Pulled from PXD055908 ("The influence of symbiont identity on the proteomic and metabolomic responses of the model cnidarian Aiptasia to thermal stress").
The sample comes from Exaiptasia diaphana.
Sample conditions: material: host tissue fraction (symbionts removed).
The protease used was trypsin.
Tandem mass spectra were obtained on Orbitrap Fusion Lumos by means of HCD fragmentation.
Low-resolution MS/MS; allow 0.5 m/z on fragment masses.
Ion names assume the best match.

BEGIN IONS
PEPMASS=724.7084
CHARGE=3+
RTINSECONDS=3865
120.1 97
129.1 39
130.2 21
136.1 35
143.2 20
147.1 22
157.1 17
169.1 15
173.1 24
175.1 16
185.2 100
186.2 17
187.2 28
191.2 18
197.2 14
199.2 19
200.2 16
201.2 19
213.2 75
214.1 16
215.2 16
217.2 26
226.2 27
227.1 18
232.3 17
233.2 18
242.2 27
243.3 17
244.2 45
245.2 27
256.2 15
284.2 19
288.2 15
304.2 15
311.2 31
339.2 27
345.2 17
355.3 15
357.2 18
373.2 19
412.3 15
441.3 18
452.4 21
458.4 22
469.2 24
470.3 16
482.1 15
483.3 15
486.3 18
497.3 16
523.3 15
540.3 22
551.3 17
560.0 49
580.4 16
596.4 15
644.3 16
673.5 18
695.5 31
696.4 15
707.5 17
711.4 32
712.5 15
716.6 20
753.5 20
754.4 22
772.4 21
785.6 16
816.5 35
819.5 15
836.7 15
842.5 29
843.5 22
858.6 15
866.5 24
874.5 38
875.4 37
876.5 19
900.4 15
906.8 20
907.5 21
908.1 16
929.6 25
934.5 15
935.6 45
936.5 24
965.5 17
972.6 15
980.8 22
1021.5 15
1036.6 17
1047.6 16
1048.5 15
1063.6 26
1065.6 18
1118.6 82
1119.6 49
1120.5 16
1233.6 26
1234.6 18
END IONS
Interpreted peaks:
147.1	y1
244.2	y2
596.4	y5
711.4	y6
874.5	y7
1021.5	y8
1118.6	y9
560.0	y9++
1233.6	y10
858.6	y15++
980.8	y17++
213.2	b2
129.1	y1-H2O
226.2	y2-H2O
1036.6	b10-H2O
185.2	a2
120.1	immonium F
136.1	immonium Y
712.5	y6 isotope
1119.6	y9 isotope
1234.6	y10 isotope
Top hit: IVFPAGILQDPFYDQSHPK, very strong
Mass error: -0.8 ppm
Matched intensity: 35%
Bond coverage: 10 of 18
From protein: Endothelin-converting enzyme 1 (A0A913Y2U5)
Species: Exaiptasia diaphana
Residues the ladder does not order: I1-V2, F3-P4, A5-Q9, Q15-H17